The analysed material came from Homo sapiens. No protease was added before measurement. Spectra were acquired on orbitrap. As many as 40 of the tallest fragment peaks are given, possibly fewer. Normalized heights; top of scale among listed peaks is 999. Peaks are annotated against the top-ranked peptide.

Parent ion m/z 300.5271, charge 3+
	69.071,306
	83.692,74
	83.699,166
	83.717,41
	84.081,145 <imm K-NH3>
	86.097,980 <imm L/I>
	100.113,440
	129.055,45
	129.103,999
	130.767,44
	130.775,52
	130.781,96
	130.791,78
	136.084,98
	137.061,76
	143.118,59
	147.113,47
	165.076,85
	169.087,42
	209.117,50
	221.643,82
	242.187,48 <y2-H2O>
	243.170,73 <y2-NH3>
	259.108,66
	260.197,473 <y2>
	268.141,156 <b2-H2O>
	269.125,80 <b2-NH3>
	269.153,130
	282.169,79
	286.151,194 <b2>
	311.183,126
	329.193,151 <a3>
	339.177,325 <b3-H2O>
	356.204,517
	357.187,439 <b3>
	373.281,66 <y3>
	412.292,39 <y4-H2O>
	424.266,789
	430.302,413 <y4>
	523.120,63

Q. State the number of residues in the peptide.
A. 8 residues long.

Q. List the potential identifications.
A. ERAIGLKL, 99%

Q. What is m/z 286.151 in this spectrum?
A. It is b2 at m/z 286.151: the first 2 residues (ER), charge 1+.

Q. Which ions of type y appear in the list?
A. y2, y3 and y4.

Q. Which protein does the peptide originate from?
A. Endothelial differentiation-related factor 1 (EDF1, O60869), residues 125 to 132.